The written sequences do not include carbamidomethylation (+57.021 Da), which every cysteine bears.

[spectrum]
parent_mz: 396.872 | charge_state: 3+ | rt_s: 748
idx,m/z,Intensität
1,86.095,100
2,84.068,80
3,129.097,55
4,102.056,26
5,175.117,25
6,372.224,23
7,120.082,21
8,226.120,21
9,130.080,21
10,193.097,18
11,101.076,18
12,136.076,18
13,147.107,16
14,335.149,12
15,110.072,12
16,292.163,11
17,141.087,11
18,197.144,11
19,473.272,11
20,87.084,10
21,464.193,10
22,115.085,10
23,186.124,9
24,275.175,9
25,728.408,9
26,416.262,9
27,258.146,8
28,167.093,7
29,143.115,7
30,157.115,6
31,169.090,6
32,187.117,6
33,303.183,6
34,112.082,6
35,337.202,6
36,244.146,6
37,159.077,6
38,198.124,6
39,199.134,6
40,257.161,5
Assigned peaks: no ion series assigned
Proposed sequence: not identified
Neutral mass: 1187.594 Da

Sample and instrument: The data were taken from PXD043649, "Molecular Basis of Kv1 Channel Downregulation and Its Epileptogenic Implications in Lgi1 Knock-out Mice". The origin of the sample is Mus musculus. Sample details: extract: anti-Kv1.2 immunoprecipitate (CHAPS-solubilised). Digest: trypsin. Spectra were acquired on Q Exactive.